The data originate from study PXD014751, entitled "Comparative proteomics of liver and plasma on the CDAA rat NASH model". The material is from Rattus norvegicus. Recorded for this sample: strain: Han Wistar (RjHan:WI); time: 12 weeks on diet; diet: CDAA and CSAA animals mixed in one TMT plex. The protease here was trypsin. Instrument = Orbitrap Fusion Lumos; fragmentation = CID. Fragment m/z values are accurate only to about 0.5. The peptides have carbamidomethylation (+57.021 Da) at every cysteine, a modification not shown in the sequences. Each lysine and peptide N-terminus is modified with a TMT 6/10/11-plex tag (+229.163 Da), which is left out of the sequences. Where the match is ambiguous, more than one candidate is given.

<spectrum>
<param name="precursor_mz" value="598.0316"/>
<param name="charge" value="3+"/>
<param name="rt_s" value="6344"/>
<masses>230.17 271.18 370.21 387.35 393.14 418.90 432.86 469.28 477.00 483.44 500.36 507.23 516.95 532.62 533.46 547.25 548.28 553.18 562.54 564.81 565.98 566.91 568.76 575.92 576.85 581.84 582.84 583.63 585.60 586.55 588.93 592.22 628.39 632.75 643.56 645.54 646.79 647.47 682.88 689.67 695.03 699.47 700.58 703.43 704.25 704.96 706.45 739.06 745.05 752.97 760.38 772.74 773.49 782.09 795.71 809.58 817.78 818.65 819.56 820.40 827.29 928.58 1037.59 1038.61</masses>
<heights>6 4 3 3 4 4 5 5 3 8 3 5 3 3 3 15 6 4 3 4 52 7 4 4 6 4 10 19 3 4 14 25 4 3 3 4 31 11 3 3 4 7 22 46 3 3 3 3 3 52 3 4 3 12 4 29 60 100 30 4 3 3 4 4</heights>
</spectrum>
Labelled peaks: 387.35 y3+; 500.36 y4+; 628.39 y5+; 699.47 y6+; 928.58 y8+; 643.56 y9++; 700.58 y10++; 393.14 b1+; 507.23 b2+; 547.25 b5++; 582.84 b6++; 646.79 b7++; 703.43 b8++; 752.97 b9++; 809.58 b10++; 483.44 b4++ or y4-NH3+; 592.22 p-H2O+++
Likeliest peptide: YNKTQAQIVLR
P(correct): 0.99
Chemical formula: C75[13C]8H140N20[15N]2O21; Error: -2.4 ppm; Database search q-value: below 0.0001; Source protein: Aldo-keto reductase family 1 member D1 (Akr1d1, P31210); Protein's organism: Rattus norvegicus; Observed mass: 1791.073 Da